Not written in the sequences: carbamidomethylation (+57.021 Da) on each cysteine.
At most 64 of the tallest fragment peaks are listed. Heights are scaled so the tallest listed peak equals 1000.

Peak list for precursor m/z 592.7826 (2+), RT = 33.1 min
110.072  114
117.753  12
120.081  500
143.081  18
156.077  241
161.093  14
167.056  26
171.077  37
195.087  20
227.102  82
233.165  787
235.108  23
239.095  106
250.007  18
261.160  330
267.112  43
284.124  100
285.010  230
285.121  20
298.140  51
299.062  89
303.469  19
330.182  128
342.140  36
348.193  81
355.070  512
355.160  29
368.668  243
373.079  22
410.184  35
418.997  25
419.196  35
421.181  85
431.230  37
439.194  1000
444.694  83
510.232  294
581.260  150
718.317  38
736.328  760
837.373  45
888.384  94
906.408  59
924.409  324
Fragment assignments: imm(H) = 110.07; imm(F) = 120.08; y1 = 156.08; int(PE) = 227.10; a2 = 233.17; int(FS) = 235.11; b2 = 261.16; y2-H2O = 267.11; int(PGE) = 284.12; y2 = 285.12; int(PEA) = 298.14; b3-H2O = 330.18; y3 = 342.14; b3 = 348.19; int(EAPG) = 355.16; y7++ = 368.67; y8-H2O++ = 410.18; y8++ = 419.20; y4-H2O = 421.18; b4-H2O = 431.23; y4 = 439.19; y5 = 510.23; int(PEAPGE) = 581.26; y7-H2O = 718.32; y7 = 736.33; y8 = 837.37; y9 = 924.41
Proposed sequence: IFSTPEAPGEH [near certain]
Mods: none | Chemical formula: C53H77N13O18 | Theoretical neutral mass: 1183.5510 Da | Precursor error: -0.3 ppm | Backbone bonds with an ion: 8 of 10 | Observed mass: 1183.551 Da

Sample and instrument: The sample derives from Homo sapiens. Fragmentation | HCD.